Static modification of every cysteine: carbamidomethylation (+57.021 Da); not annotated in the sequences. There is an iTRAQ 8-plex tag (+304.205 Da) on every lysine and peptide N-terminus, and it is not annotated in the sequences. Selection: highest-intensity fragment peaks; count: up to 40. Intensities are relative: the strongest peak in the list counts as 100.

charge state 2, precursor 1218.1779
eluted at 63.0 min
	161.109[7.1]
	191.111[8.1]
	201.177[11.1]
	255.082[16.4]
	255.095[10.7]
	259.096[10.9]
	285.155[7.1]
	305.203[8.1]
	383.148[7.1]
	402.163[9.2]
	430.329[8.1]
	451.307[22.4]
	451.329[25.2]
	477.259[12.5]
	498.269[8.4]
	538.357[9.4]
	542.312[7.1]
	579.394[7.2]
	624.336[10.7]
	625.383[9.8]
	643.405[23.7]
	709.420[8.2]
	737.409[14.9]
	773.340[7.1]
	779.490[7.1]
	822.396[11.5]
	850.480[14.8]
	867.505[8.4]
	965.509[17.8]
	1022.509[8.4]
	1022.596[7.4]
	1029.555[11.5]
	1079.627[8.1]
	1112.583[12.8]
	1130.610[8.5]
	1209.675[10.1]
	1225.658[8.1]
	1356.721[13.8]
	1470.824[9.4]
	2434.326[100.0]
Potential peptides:
1. GN[+0.9840]FLIDFLMGGVSAAVSK - high
Modified residues: deamidation on N2
Chemical formula: C97[13C]14H179N25[15N]2O31S
Mass error: +0.9 ppm
Backbone bonds with an ion: 10 of 17
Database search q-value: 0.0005
Precursor neutral mass: 2434.341 Da
Residues whose order the peaks leave open: G1-N2, I5-D6, G11-S13, A14-V16, S17-K18
Matched peaks:
	161.109[7.1] = n/a
	191.111[8.1] = n/a
	201.177[11.1] = n/a
	255.082[16.4] = n/a
	255.095[10.7] = n/a
	259.096[10.9] = n/a
	285.155[7.1] = n/a
	305.203[8.1] = n/a
	383.148[7.1] = n/a
	402.163[9.2] = n/a
	430.329[8.1] = n/a
	451.307[22.4] = n/a
	451.329[25.2] = n/a
	477.259[12.5] = b2
	498.269[8.4] = n/a
	538.357[9.4] = y2
	542.312[7.1] = n/a
	579.394[7.2] = n/a
	624.336[10.7] = b3
	625.383[9.8] = n/a
	643.405[23.7] = n/a
	709.420[8.2] = a4
	737.409[14.9] = b4
	773.340[7.1] = n/a
	779.490[7.1] = y5
	822.396[11.5] = n/a
	850.480[14.8] = n/a
	867.505[8.4] = n/a
	965.509[17.8] = b6
	1022.509[8.4] = n/a
	1022.596[7.4] = y8
	1029.555[11.5] = n/a
	1079.627[8.1] = y9
	1112.583[12.8] = b7
	1130.610[8.5] = n/a
	1209.675[10.1] = precursor-NH3++
	1225.658[8.1] = b8
	1356.721[13.8] = b9
	1470.824[9.4] = y12
	2434.326[100.0] = n/a

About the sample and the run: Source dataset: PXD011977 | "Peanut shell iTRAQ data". In terms of species, the sample is from Arachis hypogaea. Recorded for this sample: run type: fraction series; material: shell; extract: high-pH reversed-phase peptide fraction; itraq channels: mixed treatment conditions. The proteins were cleaved with trypsin. MS used: TripleTOF 5600.